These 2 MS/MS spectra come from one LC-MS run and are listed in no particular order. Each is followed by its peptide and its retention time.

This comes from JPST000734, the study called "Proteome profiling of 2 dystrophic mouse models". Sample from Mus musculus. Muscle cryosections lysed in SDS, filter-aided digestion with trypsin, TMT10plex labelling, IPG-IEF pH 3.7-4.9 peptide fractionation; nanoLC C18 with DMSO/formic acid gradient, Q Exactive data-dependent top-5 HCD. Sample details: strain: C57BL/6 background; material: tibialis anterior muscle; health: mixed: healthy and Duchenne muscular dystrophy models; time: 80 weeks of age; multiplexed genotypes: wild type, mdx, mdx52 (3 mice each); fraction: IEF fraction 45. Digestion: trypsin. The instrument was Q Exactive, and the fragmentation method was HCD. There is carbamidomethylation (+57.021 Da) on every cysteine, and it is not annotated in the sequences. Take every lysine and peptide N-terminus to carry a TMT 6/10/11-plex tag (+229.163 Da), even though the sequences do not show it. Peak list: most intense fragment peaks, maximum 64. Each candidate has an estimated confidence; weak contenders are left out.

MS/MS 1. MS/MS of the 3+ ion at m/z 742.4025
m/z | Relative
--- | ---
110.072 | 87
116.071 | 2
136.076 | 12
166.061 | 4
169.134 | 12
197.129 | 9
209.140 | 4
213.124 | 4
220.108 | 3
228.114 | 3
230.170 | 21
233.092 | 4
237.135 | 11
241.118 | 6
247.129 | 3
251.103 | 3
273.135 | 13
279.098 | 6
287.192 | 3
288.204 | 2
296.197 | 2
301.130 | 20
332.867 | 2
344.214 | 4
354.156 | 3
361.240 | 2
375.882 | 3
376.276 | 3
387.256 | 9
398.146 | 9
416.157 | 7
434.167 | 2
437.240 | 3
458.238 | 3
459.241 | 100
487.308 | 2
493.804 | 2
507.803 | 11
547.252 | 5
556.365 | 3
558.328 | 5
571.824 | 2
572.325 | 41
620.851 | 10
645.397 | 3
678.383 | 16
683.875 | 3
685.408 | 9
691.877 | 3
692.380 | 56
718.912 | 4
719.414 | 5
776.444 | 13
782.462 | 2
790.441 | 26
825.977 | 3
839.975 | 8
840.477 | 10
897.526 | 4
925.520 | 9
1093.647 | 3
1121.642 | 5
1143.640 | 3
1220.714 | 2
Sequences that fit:
  GGDPTKEPE(me)PVVHYDI, 0.90
Fragment annotation: 110.07: imm(H); 136.08: imm(Y); 169.13: internal PV-CO; 197.13: internal PV; 209.14: internal VH-CO; 213.12: internal PE(me)-CO; 230.17: intact tag; 237.14: internal VH; 241.12: internal PE(me); 247.13: y2; 251.10: internal YD-CO; 273.14: internal HY-CO; 279.10: internal YD; 287.19: b1; 296.20: internal PVV; 301.13: internal HY; 344.21: b2; 416.16: internal HYD; 437.24: internal PE(me)PV; 459.24: b3; 487.31: internal KE; 507.80: b6++; 547.25: y4; 556.37: internal PTK; 572.33: b7++; 620.85: b8++; 685.41: internal PTKE; 692.38: b9++; 782.46: internal PTKEP; 790.44: b11++; 839.98: b12++; 840.48: b12++ iso1; 925.52: internal PTKEPE(me); 1143.64: b7
Elution time: 42.1 minutes

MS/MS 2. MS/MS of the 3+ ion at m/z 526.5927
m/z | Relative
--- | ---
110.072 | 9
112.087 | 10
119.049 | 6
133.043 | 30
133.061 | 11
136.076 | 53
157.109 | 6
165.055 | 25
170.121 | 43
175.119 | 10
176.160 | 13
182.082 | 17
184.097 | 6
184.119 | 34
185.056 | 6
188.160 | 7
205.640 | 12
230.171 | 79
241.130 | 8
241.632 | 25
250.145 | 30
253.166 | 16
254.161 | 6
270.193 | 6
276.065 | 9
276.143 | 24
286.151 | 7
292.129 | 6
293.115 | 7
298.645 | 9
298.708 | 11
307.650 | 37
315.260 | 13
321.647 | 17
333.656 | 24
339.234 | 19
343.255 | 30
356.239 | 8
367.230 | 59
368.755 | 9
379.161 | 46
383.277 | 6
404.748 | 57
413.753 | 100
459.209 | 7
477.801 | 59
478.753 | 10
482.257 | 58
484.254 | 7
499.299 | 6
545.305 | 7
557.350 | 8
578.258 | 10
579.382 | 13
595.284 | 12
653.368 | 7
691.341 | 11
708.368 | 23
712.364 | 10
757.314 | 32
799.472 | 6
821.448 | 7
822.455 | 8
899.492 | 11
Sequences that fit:
  HDCDLLREQY, 0.99
Fragment annotation: 110.07: imm(H); 112.09: imm(R-NH3); 133.04: imm(C(cam)); 136.08: imm(Y); 182.08: y1; 184.12: b1++; 230.17: intact tag; 241.63: b2++; 292.13: y2-H2O; 293.12: y2-NH3; 321.65: b3++; 339.23: a1; 367.23: b1; 379.16: b4++; 383.28: internal LLR; 482.26: b2; 578.26: y4-NH3; 595.28: y4; 691.34: y5-NH3; 708.37: y5; 757.31: b4; 821.45: y6
Elution time: 29.9 minutes